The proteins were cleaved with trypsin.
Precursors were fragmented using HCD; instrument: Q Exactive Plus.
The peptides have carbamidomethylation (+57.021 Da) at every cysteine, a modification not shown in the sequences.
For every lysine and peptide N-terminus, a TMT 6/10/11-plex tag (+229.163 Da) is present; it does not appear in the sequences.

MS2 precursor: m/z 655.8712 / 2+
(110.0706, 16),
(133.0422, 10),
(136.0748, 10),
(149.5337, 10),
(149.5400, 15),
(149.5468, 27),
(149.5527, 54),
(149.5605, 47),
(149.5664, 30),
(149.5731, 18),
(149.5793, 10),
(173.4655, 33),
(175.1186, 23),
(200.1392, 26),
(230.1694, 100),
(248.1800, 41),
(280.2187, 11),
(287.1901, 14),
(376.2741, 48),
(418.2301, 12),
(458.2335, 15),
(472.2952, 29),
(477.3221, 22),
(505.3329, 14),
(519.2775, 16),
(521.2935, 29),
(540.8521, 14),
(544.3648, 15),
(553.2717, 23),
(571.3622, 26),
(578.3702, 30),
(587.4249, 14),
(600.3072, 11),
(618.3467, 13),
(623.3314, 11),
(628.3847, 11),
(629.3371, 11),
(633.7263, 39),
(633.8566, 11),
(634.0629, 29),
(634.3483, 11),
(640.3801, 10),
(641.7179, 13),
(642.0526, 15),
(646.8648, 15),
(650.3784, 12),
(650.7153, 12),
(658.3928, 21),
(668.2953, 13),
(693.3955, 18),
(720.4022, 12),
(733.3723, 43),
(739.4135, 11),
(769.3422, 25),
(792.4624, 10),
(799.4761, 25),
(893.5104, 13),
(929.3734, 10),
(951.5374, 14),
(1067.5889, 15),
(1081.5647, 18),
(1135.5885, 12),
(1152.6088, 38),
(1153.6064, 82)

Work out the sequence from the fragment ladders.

The neutral mass of the precursor (m/z 655.8712, 2+) is 1309.728 Da.

Here is the y series, read from the C-terminus and starting from water plus a proton (19.018):
y1 376.2741: +357.2563 = K(+229.16)
y2 477.3221: +101.0480 = T
y3 578.3702: +101.0481 = T
y4 693.3955: +115.0253 = D
y5 792.4624: +99.0669 = V
y6 893.5104: +101.0480 = T
Subtracting the last y ion from MH+: 417.22 = perhaps G + M, or S + T, after taking off the terminal +229.16 (order unknown)

The b ladder begins at 1.007 (a proton) and is read from the N-terminus:
b1 287.1901: +286.1828 = G with the terminal +229.16
b2 418.2301: +131.0400 = M
b3 519.2775: +101.0474 = T
b4 618.3467: +99.0692 = V
b5 733.3723: +115.0256 = D
From the last b ion to the whole peptide (MH+, less water): 559.35 = a gap of unknown composition

Peptide: GMTVDTTK | calculated mass: 1309.732 Da.

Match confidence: 0.99
Labelled peaks: 230.17 is tag ion; 376.27 is y_1; 733.37 is b_5; 578.37 is y_3; 477.32 is y_2; 693.40 is y_4; 519.28 is b_3; 646.86 is precursor-H2O 2+; 287.19 is b_1; 618.35 is b_4; 893.51 is y_6; 418.23 is b_2; 792.46 is y_5